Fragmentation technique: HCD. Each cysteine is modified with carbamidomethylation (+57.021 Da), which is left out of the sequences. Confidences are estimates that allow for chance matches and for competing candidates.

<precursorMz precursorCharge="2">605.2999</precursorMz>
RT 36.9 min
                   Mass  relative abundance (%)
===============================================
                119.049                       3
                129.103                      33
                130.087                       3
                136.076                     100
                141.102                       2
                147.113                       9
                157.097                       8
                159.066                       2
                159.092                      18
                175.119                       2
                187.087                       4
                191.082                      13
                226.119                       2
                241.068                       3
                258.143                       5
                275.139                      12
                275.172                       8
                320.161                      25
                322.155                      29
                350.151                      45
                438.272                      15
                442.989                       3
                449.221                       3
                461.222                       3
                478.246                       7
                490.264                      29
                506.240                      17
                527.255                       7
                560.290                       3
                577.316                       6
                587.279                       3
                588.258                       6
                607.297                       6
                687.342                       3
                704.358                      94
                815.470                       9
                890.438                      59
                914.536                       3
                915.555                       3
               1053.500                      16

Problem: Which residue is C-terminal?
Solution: The residue is lysine (K).

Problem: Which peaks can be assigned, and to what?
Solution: {"y(1) +K": 147.113, "y(2) +Q": 275.172, "y(4) +SQ": 490.264, "y(6) +VD": 704.358, "y(7) +W": 890.438, "y(8) +Y": 1053.500, "y(8)(2+)": 527.255, "b(2) +GV": 157.097, "b(3) +Y": 320.161, "b(4) +W": 506.240, "y(1)-17": 130.087, "y(2)-17": 258.143, "y(5)-18": 587.279, "y(5)-17": 588.258, "a(2)": 129.103, "a(4)": 478.246, "int(YW-28)": 322.155, "int(YW)": 350.151, "int(VYW)": 449.221, "Y immonium": 136.076, "W immonium": 159.092}

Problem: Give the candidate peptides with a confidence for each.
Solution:
1) GVYWVDSQQK, probability 0.99